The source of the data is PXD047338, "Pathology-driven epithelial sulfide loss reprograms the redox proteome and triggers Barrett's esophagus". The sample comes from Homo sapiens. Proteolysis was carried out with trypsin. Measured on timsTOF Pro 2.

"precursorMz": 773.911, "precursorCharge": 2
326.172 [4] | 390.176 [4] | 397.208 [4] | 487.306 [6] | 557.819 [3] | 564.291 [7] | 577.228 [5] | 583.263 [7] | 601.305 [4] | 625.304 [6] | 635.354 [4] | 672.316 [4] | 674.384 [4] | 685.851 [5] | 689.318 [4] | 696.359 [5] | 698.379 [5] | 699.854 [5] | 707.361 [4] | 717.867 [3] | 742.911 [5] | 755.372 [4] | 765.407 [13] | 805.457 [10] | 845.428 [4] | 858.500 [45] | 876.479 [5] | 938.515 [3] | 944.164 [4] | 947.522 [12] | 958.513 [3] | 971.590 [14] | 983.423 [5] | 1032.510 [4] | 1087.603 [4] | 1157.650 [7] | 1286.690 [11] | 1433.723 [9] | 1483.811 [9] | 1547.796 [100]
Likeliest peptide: LM(+15.99)EADIAIQGDKVK, probable
Calculated monoisotopic mass: 1545.8072 Da | Cleavages seen: 6 of 13 | Protein match: Spectrin beta chain, erythrocytic (SPTB, P11277) | Position in protein: 572-585 | Taxon: Homo sapiens | Precursor neutral mass: 1545.807 Da
Marked peaks:
ion	m/z
b3-CH4SO	326.172
b3	390.176
b4-CH4SO	397.208
y6	674.384
b6	689.318
b7-CH4SO	696.359
parent-NH3^2	765.407
y8	858.500
y9	971.590
y11	1157.650
y12	1286.690
y13	1433.723